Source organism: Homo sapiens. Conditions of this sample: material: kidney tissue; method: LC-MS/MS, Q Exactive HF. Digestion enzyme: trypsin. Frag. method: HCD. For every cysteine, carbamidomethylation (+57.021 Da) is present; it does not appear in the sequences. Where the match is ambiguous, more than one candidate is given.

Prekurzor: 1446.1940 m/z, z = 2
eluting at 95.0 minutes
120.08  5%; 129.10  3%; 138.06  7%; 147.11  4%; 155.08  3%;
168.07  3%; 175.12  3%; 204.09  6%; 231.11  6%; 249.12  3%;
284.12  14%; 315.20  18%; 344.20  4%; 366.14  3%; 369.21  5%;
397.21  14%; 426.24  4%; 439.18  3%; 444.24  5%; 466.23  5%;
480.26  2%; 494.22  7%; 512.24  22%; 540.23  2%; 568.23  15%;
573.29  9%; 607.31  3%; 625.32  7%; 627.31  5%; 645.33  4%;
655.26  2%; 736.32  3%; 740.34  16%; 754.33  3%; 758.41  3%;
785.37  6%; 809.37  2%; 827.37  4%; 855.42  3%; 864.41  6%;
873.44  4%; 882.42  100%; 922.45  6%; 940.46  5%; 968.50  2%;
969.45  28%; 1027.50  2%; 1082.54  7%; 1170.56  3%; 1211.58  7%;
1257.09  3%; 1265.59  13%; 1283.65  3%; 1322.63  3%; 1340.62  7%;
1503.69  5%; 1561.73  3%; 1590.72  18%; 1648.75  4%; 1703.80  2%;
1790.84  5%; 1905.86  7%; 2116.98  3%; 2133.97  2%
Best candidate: FTLPGEIDIDSISYEELSPPDEEPAK
ID confidence: 99%
Also possible: -
Modified residues: none
Precursor error: +3.0 ppm
Protein: NBAS subunit of NRZ tethering complex (NBAS, A2RRP1)
Location: 627-652
Species: Homo sapiens
Annotation: immonium F (120.08), y1-H2O (129.10), y1 (147.11), PG internal (155.08), b2-H2O (231.11), b2 (249.12), PGE internal (284.12), y3 (315.20), b3-H2O (344.20), TLPG internal (369.21), LPGE internal (397.21), y4-H2O (426.24), PPDE internal (439.18), y4 (444.24), PGEID internal (512.24), PPDEE internal (568.23), y5 (573.29), PGEIDI internal (625.32), b6-H2O (627.31), b6 (645.33), b7 (758.41), y7 (785.37), b8-H2O (855.42), y8-H2O (864.41), b8 (873.44), y8 (882.42), b9-H2O (968.50), y9 (969.45), y10 (1082.54), b11-H2O (1170.56), y11 (1211.58), y23-NH3++ (1257.09), y23++ (1265.59), b12-H2O (1283.65), y12 (1340.62), y13 (1503.69), y14 (1590.72), y15 (1703.80), y16 (1790.84), y17 (1905.86), y19 (2133.97)